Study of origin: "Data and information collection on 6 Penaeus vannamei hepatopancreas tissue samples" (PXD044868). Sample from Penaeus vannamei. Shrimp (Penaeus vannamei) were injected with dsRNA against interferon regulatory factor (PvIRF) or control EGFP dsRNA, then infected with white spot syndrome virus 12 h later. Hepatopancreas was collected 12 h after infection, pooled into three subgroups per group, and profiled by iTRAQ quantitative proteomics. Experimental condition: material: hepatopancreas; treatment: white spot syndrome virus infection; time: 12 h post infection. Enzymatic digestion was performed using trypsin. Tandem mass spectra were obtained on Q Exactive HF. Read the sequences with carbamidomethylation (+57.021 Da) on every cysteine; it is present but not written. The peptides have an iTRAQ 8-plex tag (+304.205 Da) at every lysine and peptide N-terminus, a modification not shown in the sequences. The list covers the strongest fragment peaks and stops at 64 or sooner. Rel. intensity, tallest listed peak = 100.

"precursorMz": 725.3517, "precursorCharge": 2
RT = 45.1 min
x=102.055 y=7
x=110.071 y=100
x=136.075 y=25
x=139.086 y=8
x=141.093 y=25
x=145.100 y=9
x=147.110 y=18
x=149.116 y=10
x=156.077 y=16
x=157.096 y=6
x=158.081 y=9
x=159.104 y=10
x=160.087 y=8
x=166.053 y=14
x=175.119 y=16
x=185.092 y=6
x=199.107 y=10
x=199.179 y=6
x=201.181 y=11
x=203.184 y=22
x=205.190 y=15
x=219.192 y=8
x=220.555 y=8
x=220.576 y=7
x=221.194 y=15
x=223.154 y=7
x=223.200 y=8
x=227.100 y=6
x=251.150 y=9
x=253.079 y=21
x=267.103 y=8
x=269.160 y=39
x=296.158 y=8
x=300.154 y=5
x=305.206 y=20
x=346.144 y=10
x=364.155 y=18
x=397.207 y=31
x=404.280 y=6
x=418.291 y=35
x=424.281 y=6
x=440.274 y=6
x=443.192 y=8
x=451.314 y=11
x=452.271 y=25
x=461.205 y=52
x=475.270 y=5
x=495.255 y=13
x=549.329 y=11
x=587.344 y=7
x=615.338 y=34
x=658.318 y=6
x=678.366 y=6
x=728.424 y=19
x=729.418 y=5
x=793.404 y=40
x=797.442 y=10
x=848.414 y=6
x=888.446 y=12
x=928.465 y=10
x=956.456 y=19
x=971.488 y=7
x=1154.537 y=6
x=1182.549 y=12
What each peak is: 102.055 [y1-64], 136.075 [imm(Y)], 166.053 [y1], 267.103 [y2], 296.158 [TPP internal], 300.154 [y3-64], 346.144 [y3-18], 364.155 [y3], 397.207 [y4-64], 424.281 [a1], 443.192 [y4-18], 461.205 [y4], 587.344 [a2], 615.338 [b2], 728.424 [b3], 888.446 [b4], 971.488 [b5-18]
Interpretation: FYLCTPPTM[Oxidation]
Chance of being right: 99%
PTMs: oxidation on M9
Chemical formula: C59[13C]7H100N13[15N]O18S2
Monoisotopic mass: 1448.6987 Da
Explained intensity: 28%
Cleavages seen: 7 of 8
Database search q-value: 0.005
Cleavage: one end was not made by the enzyme